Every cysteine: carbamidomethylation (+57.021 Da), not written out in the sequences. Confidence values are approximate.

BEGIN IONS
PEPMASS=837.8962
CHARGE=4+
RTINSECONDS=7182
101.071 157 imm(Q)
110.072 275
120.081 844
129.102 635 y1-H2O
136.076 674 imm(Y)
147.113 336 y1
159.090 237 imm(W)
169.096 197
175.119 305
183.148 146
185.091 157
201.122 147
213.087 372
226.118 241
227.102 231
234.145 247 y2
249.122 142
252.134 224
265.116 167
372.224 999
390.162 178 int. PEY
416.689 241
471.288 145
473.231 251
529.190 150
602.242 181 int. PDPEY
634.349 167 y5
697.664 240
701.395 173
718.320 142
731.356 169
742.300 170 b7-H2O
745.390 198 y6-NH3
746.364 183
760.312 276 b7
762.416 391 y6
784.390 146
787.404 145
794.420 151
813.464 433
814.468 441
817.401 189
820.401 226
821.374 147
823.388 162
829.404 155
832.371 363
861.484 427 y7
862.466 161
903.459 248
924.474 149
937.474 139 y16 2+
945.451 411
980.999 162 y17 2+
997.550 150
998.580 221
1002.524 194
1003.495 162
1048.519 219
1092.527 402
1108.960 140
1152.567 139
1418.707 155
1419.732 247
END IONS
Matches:
1. GTPDPEYPSDSNQSGTRLDDQNLVQTWLSK (prob. 0.90)
Modified residues: none; Formula: C142H218N40O54; Calculated mass: 3347.5542 Da; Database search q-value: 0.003; Neutral mass: 3347.556 Da; Order taken from the database: G1-Y7, P8-Q13, G15-L23, T26-L28
Likely interfering peptide: GHHTDVANIFPATFVTAEMVPQK, 3+, precursor 837.42. Ions: y3 = 372.224 | y4 = 471.288 | b7 = 718.320 | b8 = 832.371 | y8 = 903.459 | b9 = 945.451 | y9 = 1002.524 | b10 = 1092.527

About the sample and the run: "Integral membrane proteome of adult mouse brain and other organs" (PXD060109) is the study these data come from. The sample comes from Mus musculus. Sample conditions: genotype: wild type; material: intestine; extract: integral membrane fraction (carbonate-extracted); time: adult. The peptides come from proteins digested with trypsin.